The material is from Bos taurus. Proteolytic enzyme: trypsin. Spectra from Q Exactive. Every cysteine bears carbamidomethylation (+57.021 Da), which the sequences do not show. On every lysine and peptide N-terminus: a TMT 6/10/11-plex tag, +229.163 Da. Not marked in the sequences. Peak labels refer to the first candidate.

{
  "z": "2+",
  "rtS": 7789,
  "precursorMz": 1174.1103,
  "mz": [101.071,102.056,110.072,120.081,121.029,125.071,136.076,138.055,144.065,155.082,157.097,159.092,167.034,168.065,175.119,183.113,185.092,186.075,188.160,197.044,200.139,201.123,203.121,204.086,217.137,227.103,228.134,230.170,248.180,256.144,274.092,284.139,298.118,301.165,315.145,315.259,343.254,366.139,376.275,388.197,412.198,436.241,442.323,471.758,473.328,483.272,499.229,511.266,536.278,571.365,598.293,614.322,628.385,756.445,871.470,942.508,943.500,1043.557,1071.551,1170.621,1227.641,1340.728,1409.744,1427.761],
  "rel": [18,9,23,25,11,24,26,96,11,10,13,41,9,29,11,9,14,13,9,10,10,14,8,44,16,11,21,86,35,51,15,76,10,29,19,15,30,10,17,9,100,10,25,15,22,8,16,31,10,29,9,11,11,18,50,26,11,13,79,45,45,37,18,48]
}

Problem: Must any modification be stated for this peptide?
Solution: The answer is no.

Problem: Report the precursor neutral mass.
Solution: It comes to 2346.206 Da, via (m/z − 1.00728) × 2.

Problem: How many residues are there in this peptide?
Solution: Number of residues: 19.

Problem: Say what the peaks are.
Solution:
  343.254 b1 +I
  442.323 b2 +V
  571.365 b3 +E
  628.385 b4 +G
  756.445 b5 +Q
  871.470 b6 +D
  942.508 b7 +A
  1071.551 b8 +E
  1170.621 b9 +V
  1227.641 b10 +G
  1340.728 b11 +L
  1427.761 b12 +S
  1409.744 b12-H2O
  315.259 a1
  1043.557 a8
  412.198 PWQ internal
  499.229 SPWQ internal
  511.266 PWQV internal
  101.071 immonium Q
  102.056 immonium E
  120.081 immonium F
  159.092 immonium W
  230.170 whole tag

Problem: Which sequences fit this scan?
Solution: {"IVEGQDAEVGLSPWQVMLF": "very high"}